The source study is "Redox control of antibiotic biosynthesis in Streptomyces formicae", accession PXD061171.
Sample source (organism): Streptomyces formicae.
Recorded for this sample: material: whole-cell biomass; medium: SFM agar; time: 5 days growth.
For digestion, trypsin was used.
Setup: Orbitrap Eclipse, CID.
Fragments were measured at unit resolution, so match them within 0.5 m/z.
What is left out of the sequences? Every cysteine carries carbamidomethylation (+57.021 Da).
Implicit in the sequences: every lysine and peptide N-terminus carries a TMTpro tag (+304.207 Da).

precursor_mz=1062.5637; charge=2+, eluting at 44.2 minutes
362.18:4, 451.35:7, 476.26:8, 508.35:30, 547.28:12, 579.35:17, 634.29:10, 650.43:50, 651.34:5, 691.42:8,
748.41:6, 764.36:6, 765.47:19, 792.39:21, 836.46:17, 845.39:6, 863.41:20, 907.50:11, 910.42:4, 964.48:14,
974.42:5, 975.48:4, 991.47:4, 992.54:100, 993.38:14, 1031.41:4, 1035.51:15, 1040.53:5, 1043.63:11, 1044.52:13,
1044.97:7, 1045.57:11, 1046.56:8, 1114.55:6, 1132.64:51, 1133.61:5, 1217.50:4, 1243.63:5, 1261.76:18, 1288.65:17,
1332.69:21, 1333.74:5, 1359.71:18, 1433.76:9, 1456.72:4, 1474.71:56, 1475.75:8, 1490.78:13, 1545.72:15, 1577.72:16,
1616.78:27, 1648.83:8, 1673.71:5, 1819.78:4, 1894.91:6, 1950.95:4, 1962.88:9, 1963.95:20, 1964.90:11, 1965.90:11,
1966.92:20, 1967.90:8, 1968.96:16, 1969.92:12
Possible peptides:
  GNASGTAEAPGAADAAGK, secure
Calculated mass: 2123.1104 Da
Mass error: +1.1 ppm
Explained intensity: 82%
Backbone bonds with an ion: 15 of 17
Protein match: serine-type D-Ala-D-Ala carboxypeptidase (KY5_3489c, A0A291QAI1)
Species: Streptomyces formicae
Observed mass: 2123.113 Da
Annotated peaks:
mz,ion
451.35,y1
508.35,y2
579.35,y3
650.43,y4
765.47,y5
836.46,y6
907.50,y7
1132.64,y10
1261.76,y11
1332.69,y12
1433.76,y13
1490.78,y14
1577.72,y15
1648.83,y16
362.18,b1
476.26,b2
547.28,b3
634.29,b4
691.42,b5
792.39,b6
863.41,b7
992.54,b8
1217.50,b11
1288.65,b12
1359.71,b13
1474.71,b14
1545.72,b15
1616.78,b16
1673.71,b17
748.41,y5-NH3
1043.63,y9-H2O
1044.52,y9-NH3
1114.55,y10-H2O
1243.63,y11-H2O
845.39,b7-H2O
974.42,b8-H2O
1456.72,b14-H2O
764.36,a6
1035.51,a9
964.48,y8 or a8
651.34,y4 13C
993.38,b8 13C
1133.61,y10 13C
1333.74,y12 13C
1475.75,b14 13C